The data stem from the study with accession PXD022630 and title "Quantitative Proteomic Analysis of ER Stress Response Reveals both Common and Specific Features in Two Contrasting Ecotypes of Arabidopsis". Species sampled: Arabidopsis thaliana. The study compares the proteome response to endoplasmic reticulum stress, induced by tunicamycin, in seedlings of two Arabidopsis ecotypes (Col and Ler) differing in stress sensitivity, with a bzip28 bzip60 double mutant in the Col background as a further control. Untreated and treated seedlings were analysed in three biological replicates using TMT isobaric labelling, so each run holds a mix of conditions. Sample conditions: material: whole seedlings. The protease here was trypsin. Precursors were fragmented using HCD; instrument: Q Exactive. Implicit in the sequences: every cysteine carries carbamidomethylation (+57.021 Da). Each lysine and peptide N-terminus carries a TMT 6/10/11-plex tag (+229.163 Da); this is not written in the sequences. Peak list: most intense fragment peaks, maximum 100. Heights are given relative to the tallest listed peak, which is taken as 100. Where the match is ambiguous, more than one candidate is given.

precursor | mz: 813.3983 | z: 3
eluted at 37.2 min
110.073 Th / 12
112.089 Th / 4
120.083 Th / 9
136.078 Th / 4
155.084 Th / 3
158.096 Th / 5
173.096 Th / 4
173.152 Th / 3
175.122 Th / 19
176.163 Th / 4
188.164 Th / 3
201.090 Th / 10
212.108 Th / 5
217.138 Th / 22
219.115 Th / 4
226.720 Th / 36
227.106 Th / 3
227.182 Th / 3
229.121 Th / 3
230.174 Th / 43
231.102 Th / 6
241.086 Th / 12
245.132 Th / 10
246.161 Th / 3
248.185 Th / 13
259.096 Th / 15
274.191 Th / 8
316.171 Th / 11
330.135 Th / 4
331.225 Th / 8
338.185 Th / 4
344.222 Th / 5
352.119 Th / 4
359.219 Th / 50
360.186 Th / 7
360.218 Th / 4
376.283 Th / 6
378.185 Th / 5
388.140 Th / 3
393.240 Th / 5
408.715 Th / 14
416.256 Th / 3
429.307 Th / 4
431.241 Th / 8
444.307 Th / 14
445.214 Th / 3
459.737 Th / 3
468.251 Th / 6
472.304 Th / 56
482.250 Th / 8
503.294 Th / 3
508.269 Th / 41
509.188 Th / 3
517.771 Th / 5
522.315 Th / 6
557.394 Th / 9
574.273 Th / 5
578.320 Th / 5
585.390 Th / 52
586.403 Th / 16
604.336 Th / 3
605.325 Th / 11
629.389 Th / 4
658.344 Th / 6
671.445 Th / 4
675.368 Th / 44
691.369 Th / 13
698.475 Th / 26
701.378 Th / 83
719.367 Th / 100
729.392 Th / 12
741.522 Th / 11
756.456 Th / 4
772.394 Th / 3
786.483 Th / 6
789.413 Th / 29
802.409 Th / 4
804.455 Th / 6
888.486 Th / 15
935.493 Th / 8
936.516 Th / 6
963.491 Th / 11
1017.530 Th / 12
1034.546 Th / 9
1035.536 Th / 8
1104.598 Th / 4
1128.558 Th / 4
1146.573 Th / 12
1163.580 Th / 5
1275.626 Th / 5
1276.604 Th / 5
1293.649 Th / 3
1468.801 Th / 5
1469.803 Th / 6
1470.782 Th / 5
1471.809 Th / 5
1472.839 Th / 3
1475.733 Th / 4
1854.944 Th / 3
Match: YDPNPFAEEEEVNPFANAR, confident
PTMs: only the fixed ones | Molecular formula: C106[13C]4H157N26[15N]O36 | Precursor error: +14.0 ppm | Share of listed intensity explained: 40% | Cleavages seen: 16 of 18 | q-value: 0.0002 | Residues whose order the peaks leave open: P5-F6, A16-N17
Peak identities: b4 at 719.367, y6 at 675.368, whole tag at 230.174, b2 at 508.269, y7 at 789.413, y1 at 175.122, y8 at 888.486, a4 at 691.369, y9 at 1017.530, y10 at 1146.573, b3 at 605.325, b6 at 963.491, internal-PFA at 316.171, b7 at 1034.546, imm(F) at 120.083, y4 at 431.241, b7+i at 1035.536, a6 at 935.493, y6-NH3 at 658.344, y5 at 578.320, y11 at 1275.626, b8 at 1163.580, y1-NH3 at 158.096, b1 at 393.240, imm(Y) at 136.078, y10-H2O at 1128.558, y6^2 at 338.185, internal-AEE at 330.135, imm(R-NH3) at 112.089, internal-EEE at 388.140, y7-NH3 at 772.394, internal-PFAE at 445.214, y2 at 246.161